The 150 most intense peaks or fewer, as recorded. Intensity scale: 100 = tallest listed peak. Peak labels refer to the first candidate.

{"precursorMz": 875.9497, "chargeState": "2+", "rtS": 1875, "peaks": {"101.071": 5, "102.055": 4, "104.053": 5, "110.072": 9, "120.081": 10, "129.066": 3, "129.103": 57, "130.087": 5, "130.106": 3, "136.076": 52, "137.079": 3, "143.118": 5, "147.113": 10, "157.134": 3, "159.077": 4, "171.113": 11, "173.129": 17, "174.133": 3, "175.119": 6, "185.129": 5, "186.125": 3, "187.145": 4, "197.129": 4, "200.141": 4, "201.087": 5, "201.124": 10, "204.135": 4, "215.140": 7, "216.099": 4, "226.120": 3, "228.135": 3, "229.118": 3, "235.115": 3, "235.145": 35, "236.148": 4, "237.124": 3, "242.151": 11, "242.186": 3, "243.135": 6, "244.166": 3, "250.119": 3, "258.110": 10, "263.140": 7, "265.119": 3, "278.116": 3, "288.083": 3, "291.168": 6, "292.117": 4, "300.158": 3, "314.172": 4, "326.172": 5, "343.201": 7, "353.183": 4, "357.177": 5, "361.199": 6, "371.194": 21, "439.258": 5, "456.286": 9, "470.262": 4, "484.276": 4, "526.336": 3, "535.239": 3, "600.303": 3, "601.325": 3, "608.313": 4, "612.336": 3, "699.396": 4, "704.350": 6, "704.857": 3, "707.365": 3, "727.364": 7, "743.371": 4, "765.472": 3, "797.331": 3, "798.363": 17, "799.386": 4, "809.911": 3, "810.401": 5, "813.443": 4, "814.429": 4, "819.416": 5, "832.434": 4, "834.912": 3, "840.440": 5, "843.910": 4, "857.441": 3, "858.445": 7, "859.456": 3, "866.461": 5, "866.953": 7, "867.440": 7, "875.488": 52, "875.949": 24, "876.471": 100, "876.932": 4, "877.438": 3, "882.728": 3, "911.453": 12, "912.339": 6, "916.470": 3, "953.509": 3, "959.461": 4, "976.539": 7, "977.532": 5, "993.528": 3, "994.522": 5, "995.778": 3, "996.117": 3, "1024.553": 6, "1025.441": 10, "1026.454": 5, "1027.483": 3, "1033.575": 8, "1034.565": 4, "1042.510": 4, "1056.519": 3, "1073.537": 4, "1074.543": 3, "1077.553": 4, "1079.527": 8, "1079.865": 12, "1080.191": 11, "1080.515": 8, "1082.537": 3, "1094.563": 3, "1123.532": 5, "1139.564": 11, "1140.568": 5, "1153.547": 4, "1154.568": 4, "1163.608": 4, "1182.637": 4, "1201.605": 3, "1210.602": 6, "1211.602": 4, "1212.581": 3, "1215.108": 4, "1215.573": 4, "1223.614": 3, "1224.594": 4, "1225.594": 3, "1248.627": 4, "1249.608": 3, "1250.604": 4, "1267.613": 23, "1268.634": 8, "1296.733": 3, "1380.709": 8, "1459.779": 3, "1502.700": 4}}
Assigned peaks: y3 (292.117), y7 (798.363), y8 (911.453), y9 (1024.553), y10 (1139.564), y11 (1210.602), y12 (1267.613), y13 (1380.709), y16(2+) (819.416), b2 (171.113), b3 (242.151), b4 (371.194), b5 (484.276), b7 (612.336), b8 (727.364), b9 (840.440), b13 (1296.733), b14 (1459.779), y12-H2O (1249.608), y12-NH3 (1250.604), y16-H2O(2+) (810.401), b4-H2O (353.183), a2 (143.118), a4 (343.201), a5 (456.286), prec-H2O(2+) (866.953), prec-NH3(2+) (867.440), prec(2+) (875.949), internal GAE (258.110), internal ELG (300.158), internal AEL (314.172), internal LGAD (357.177), imm(E) (102.055), imm(Y) (136.076), imm(Y) iso1 (137.079), y10 iso1 (1140.568), y11 iso1 (1211.602)
Proposed sequence: LGAELGADIIKTNYTGD, 0.99
Mods: none
Chemical formula: C76H123N19O28
Matched intensity: 31%
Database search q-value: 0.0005
Precursor neutral mass: 1749.885 Da
Order taken from the database: K11-N13, T15-D17

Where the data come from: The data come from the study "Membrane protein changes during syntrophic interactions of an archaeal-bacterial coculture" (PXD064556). Species listed for the study: Nitratidesulfovibrio vulgaris str. Hildenborough and Methanococcus maripaludis S2. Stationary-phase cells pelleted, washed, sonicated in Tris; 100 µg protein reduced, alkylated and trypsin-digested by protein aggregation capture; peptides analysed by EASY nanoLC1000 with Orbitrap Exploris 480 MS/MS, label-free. Experimental condition: treatment: monoculture; material: whole cells; medium: CCMA medium, anaerobic, 37 °C; time: stationary phase. Protein digestion was performed with trypsin. Spectra were recorded on Orbitrap Exploris 480 using HCD fragmentation.